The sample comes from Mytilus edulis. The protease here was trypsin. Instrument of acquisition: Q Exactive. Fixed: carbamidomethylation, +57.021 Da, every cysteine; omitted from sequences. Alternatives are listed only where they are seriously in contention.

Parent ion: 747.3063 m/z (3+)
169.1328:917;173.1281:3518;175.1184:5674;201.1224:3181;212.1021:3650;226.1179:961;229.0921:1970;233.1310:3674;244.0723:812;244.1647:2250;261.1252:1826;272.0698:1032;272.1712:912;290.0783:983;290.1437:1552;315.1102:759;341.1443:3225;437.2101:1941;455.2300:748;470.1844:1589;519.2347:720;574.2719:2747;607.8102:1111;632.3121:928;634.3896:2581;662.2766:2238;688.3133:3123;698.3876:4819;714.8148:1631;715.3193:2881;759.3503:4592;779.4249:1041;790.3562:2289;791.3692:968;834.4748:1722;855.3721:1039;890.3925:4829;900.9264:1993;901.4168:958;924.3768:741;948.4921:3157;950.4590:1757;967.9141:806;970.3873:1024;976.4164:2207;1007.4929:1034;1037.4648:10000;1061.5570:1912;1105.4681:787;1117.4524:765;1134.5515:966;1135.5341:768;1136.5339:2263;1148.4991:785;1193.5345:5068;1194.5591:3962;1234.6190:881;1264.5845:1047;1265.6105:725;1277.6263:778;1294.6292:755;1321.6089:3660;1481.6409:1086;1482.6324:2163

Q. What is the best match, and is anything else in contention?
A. ECPNEECGAGVFMANHFDR
Chance of being right: 99%

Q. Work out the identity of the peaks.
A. y1 at 175.12, b2-H2O at 272.07, b2 at 290.08, y2 at 290.14, internal PNE at 341.14, y3 at 437.21, internal PNEE at 470.18, y8++ at 519.23, y4 at 574.27, y5 at 688.31, y6 at 759.35, y7 at 890.39, y8 at 1037.46, y9 at 1136.53, y10 at 1193.53, y11 at 1264.58, y12 at 1321.61, y13 at 1481.64

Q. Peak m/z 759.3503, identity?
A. Identity of m/z 759.3503: y6 - the last 6 residues (ANHFDR), charge 1+.

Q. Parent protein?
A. Ubiquitin-ribosomal protein eS31 fusion protein (MEDL_64938, A0A8S3VEA7), residues 164 to 182.

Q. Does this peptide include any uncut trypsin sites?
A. None present.

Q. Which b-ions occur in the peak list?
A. b2.